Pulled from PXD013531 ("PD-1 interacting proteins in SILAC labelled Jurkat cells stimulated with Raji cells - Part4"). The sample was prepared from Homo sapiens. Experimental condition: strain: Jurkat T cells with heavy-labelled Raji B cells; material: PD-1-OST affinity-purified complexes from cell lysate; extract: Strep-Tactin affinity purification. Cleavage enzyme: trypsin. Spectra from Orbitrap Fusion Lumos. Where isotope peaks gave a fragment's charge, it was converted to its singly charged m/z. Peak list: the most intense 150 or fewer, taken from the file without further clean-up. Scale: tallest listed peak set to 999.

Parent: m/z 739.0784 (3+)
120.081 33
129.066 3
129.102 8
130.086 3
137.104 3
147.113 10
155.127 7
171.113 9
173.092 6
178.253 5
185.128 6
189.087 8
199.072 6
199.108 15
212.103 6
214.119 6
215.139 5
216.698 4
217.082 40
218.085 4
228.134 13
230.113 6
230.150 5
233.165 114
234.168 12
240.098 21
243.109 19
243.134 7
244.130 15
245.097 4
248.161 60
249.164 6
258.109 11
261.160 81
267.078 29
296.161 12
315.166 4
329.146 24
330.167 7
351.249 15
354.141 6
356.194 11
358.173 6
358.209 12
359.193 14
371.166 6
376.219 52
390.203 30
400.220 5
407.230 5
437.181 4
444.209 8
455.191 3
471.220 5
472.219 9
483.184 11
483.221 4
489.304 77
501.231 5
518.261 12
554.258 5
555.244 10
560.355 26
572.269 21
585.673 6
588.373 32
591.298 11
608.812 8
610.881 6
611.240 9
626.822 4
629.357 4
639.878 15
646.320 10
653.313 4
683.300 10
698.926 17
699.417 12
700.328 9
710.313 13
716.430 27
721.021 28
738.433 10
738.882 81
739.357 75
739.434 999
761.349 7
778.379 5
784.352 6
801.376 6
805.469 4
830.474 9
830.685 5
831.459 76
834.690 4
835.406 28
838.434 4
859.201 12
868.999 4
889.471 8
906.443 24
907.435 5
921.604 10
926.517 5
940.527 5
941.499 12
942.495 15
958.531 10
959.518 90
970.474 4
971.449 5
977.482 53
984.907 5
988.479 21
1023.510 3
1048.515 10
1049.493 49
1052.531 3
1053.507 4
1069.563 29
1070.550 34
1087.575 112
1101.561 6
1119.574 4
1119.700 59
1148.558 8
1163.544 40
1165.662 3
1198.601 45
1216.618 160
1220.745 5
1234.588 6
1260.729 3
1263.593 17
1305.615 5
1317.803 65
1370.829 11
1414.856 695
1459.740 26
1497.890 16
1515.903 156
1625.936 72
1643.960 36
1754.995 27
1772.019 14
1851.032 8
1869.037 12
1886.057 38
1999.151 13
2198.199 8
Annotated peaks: y1 +K[+8.0142] = 155.127, y3 +PV = 351.249, y8 = 921.604, y10 +PT = 1119.700, y10 2+ = 560.355, y11 +T = 1220.745, y11 2+ = 610.881, y12 +P = 1317.803, y13 +P = 1414.856, y14 +T = 1515.903, y15 +Q = 1643.960, y16 +Q = 1772.019, y17 +N = 1886.057, y17 3+ = 629.357, y18 +I = 1999.151, b2 +SE = 217.082, b3 +I = 330.167, b4 +N = 444.209, b5 +Q = 572.269, b6 +Q = 700.328, b7 +T = 801.376, y13-H2O 2+ = 698.926, y13-NH3 2+ = 699.417, y14-H2O = 1497.890, y16-NH3 = 1754.995, y17-NH3 = 1869.037, b2-H2O = 199.072, b5-H2O = 554.258, b5-NH3 = 555.244, b6-NH3 = 683.300, b7-NH3 = 784.352, a2 = 189.087, internal TP-CO = 171.113, internal TP = 199.108, internal QT-H2O = 212.103, internal EI-CO = 215.139, internal IN = 228.134, internal QT = 230.113, internal NQ = 243.109, internal EI = 243.134, internal TPP = 296.161, internal INQ = 356.194, internal QQT = 358.173, internal NQQ = 371.166, internal NQQT = 472.219, b2 isotope = 218.085
Possible identities:
1. SEINQQTPPTPTPR[+10.0083]PPLPVK[+8.0142]	almost certain, 99%
Chemical formula: C86[13C]12H161N21[15N]6O30 | Calculated mass: 2214.2127 Da | Mass error: +0.3 ppm | Share of listed intensity explained: 32% | Bonds covered: 12 of 19 | Protein's organism: Homo sapiens | Order not fixed by the main ion series: S1-E2, P11-T12, P13-L17, P18-V19